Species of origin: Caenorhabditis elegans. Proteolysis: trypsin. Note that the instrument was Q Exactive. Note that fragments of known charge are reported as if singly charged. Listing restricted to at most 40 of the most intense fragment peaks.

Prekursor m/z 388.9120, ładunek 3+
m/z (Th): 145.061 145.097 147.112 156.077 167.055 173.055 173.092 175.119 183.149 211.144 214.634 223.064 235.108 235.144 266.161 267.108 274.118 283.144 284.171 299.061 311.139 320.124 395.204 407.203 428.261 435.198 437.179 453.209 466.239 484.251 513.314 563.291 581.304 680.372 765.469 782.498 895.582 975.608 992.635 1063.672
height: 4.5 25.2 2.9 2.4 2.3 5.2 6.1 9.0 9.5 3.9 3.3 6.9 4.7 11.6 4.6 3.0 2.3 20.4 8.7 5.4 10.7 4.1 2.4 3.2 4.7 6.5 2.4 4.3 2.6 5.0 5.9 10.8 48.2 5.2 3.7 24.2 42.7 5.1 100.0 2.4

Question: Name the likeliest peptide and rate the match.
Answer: TAPLIRPIQR (high)

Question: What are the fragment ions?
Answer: 145.097 is a2 | 173.092 is b2 | 175.119 is y1 | 183.149 is internal-PL-CO | 211.144 is internal-PL | 513.314 is y4 | 765.469 is y6-NH3 | 782.498 is y6 | 895.582 is y7 | 975.608 is y8-NH3 | 992.635 is y8 | 1063.672 is y9

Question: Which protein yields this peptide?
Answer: Methylcrotonoyl-CoA carboxylase subunit alpha, mitochondrial (mccc-1, O45430), residues 12 to 21.